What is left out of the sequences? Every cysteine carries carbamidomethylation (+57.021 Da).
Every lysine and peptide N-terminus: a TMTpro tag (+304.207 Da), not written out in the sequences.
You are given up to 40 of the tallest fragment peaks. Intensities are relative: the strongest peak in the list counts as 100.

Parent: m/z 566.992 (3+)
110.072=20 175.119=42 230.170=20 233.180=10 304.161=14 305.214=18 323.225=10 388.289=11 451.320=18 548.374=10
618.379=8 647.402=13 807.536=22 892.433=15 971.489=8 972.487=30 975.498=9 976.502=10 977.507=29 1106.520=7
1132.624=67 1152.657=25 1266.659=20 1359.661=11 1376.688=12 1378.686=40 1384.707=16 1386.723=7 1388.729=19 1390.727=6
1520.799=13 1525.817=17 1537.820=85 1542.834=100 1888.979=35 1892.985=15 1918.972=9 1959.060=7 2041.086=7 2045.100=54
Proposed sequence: NQTEDSLRK - fairly confident, 90%
PTMs: only the fixed ones
Theoretical neutral mass: 1697.9557 Da
Intensity explained: 11%
Bond coverage: 3 of 8
Species: Python bivittatus
Precursor neutral mass: 1697.954 Da
Residues whose order the peaks leave open: N1-Q2, T3-D5, S6-R8
Peaks accounted for: y7 = 1152.66, y4 = 807.54, cleaved tag = 305.21, y1 = 451.32, b5 = 892.43

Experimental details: Sample from Python bivittatus. The sample: material: heart ventricle tissue; mixed: pooled feeding timepoints (TMT multiplex). Proteins were digested with trypsin. Instrument: Q Exactive HF-X. These are deconvoluted peaks, so an ion of higher charge, the precursor included, can appear at its 1+ m/z.